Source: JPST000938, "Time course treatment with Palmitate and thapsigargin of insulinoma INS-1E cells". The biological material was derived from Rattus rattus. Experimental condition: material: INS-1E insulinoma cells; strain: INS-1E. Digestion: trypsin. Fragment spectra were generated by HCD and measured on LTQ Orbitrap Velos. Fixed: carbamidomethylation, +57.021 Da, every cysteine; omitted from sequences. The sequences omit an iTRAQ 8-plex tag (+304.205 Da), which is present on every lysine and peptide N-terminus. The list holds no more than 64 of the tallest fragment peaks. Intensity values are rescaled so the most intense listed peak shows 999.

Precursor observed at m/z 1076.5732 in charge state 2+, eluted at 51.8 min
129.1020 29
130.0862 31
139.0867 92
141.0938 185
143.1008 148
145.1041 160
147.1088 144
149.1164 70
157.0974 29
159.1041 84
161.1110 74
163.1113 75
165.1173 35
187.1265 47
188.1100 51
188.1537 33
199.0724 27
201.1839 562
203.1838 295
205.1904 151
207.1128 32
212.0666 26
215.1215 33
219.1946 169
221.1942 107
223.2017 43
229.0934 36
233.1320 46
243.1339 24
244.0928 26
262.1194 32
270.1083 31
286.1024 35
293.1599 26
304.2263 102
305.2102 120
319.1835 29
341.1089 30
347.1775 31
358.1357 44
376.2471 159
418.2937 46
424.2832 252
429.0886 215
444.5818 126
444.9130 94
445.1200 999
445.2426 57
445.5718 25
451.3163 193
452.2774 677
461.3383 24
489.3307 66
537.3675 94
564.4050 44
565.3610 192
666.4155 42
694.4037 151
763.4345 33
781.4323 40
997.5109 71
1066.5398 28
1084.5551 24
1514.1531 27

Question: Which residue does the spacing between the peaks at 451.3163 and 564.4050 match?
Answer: The gap is 113.0887, which matches leucine or isoleucine (L/I), residue mass 113.0841.

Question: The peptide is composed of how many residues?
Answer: 13 amino acid residues.

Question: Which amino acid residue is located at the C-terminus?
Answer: Lysine, written K.

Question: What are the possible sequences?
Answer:
1. FLESTDSFNNELK (very strong, 99%)

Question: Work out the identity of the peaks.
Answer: y1 (451.3163), y2 (564.4050), b1 (452.2774), b2 (565.3610), b3 (694.4037), b4 (781.4323), b6 (997.5109), b7 (1084.5551), b4-H2O (763.4345), b7-H2O (1066.5398), a1 (424.2832), a2 (537.3675), a3 (666.4155), internal NNE (358.1357), tag ion (305.2102)

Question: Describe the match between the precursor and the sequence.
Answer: The m/z calculates to 1076.5727, so the error is +0.4 ppm.

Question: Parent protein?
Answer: SWI/SNF-related matrix-associated actin-dependent regulator of chromatin subfamily E member 1 (Smarce1, Q56A18, Rattus norvegicus), residues 224 to 236.

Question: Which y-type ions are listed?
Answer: y1 and y2.

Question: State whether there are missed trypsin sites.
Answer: None.